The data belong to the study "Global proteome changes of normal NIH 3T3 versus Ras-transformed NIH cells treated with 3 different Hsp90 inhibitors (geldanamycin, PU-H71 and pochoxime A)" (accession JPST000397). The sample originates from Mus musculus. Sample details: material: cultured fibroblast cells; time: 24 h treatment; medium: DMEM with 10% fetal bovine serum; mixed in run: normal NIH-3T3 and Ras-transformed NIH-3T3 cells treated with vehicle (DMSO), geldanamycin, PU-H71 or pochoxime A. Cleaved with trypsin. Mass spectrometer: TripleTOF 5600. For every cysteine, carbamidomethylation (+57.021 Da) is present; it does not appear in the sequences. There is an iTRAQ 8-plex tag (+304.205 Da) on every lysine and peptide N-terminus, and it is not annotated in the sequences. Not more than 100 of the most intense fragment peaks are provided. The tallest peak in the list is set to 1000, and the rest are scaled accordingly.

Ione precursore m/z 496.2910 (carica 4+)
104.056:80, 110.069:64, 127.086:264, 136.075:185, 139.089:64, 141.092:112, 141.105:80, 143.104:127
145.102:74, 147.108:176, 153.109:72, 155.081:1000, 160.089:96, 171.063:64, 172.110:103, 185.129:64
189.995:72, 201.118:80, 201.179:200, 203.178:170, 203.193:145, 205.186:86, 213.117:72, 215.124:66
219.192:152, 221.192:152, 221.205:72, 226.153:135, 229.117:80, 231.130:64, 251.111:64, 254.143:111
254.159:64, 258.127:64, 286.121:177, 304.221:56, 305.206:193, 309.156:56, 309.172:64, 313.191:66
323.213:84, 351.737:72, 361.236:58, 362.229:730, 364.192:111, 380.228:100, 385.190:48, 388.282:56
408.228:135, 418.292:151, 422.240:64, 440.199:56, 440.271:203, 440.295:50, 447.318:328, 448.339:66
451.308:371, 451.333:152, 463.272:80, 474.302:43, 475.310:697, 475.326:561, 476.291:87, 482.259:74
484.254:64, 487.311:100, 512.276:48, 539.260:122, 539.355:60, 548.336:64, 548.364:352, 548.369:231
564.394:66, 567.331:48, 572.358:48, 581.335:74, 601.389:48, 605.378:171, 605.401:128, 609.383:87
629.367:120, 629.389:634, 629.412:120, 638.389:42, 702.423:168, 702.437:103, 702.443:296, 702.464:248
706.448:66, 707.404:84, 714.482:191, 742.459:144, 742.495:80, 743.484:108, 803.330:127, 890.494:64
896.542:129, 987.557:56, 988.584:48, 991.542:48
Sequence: GLPGLPGVPGMPGPK
ID confidence: 90%
Other candidates: -
Mods: only the fixed ones
Mass error: -14.9 ppm
Bond coverage: 9 of 14
Organism: Mus musculus
Order not fixed by the main ion series: P3-G4, L5-G7, G10-M11, P14-K15
Assigned peaks: b1 = 362.229, b4 = 629.389, b2 = 475.326, a2 = 447.318, y4 = 702.443, y2 = 548.369, PGM internal = 286.121, b7 = 896.542, y3 = 605.401, PGVPGM internal = 539.260, Imm-M = 104.056, PGLPG internal = 422.240, y6 = 890.494, y7 = 987.557, VPGM internal = 385.190